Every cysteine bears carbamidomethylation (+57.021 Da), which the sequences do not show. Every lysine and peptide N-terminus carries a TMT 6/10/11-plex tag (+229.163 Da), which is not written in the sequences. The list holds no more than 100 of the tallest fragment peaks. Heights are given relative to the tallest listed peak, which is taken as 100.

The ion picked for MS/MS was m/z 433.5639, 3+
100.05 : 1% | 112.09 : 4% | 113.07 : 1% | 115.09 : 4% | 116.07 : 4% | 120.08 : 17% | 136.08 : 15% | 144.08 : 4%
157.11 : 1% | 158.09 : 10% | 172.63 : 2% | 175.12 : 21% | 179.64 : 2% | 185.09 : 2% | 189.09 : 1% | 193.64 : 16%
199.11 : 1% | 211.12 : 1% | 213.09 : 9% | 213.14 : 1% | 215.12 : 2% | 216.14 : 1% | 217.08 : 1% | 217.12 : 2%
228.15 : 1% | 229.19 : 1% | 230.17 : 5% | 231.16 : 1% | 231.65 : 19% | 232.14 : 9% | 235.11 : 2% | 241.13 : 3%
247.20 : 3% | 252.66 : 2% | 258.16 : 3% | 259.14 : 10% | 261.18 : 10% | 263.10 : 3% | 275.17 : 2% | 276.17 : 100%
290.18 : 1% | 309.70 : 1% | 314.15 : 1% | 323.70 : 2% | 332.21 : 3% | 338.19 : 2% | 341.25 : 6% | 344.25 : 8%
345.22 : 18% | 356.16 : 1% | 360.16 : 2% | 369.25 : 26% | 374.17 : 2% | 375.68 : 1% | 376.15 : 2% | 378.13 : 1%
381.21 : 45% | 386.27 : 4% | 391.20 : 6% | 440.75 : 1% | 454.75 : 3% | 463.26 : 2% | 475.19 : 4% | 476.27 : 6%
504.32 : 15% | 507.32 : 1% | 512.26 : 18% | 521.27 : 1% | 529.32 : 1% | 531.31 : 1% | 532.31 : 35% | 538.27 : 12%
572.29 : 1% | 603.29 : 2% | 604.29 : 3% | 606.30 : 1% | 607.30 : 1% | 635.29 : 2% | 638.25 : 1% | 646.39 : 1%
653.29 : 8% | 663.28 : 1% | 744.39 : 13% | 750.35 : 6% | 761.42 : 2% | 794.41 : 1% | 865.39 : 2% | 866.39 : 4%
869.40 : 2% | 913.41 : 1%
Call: RYPDFDTR, 0.99
PTMs: only the fixed ones; Elemental formula: C55[13C]4H88N15[15N]O17; Calculated mass: 1297.6618 Da; Share of listed intensity explained: 67%; Backbone bonds with an ion: 7 of 7; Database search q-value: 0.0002; From protein: HTH OST-type domain-containing protein (Dhaf_2652, B8FW66); Protein positions: 205-212; Species: Desulfitobacterium hafniense; Measured neutral mass: 1297.670 Da; Residues the ladder does not order: none
Annotated peaks:
ion	m/z
imm R-NH3	112.09
imm F	120.08
imm Y	136.08
y1-H2O	157.11
y1-NH3	158.09
y1	175.12
PD-CO internal	185.09
DT-CO internal	189.09
b1++	193.64
PD internal	213.09
DT internal	217.08
intact tag	230.17
DF-CO internal	235.11
y2-H2O	258.16
y2-NH3	259.14
DF internal	263.10
b2++	275.17
y2	276.17
b3++	323.70
PDF internal	360.16
y3-NH3	374.17
y6++	375.68
YPD internal	376.15
DFD internal	378.13
b4++	381.21
b1	386.27
y3	391.20
b5++	454.75
PDFD internal	475.19
b6++	512.26
b2-NH3	532.31
y4	538.27
y5-H2O	635.29
b3	646.39
y5	653.29
b4-NH3	744.39
y6	750.35
b4	761.42
y7	913.41

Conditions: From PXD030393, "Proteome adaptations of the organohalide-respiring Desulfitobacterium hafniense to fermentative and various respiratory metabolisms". The biological source of the sample is Desulfitobacterium hafniense DCB-2. The digest was prepared with trypsin. The peptide ions were fragmented by HCD; the mass spectrometer was Orbitrap Fusion Lumos.